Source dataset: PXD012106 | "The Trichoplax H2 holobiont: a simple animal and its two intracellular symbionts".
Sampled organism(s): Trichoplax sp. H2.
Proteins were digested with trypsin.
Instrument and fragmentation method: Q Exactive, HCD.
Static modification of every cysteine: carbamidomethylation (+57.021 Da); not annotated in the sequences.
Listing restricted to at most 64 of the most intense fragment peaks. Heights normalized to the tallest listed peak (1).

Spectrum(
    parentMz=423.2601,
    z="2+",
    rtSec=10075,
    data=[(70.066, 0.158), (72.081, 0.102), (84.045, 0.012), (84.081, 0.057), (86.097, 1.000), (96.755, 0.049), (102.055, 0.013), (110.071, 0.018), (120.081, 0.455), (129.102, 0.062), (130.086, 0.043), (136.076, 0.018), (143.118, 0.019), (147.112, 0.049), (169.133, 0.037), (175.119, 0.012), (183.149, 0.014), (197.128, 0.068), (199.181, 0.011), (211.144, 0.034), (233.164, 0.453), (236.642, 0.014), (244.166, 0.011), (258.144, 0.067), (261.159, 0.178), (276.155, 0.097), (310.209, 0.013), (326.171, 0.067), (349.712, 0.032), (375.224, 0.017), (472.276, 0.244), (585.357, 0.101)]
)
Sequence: LFLPVEK
Assignment confidence: 99%
Next best: n/a
Mods: none | Calculated mass: 844.5058 Da | Precursor error: -0.2 ppm | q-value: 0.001 | Source protein: CFA20 domain-containing protein (TRIADDRAFT_23937, B3RVF7) | Residues: 184-190 | Measured neutral mass: 844.506 Da
Interpreted peaks: 147.112 (y1) | 276.155 (y2) | 375.224 (y3) | 472.276 (y4) | 236.642 (y4++) | 585.357 (y5) | 261.159 (b2) | 129.102 (y1-H2O) | 130.086 (y1-NH3) | 258.144 (y2-H2O) | 233.164 (a2) | 169.133 (internal PV-CO) | 183.149 (internal LP-CO) | 197.128 (internal PV) | 211.144 (internal LP) | 326.171 (internal PVE) | 70.066 (immonium P) | 72.081 (immonium V) | 84.045 (immonium E-H2O) | 84.081 (immonium K-NH3) | 86.097 (immonium L/I) | 102.055 (immonium E) | 120.081 (immonium F)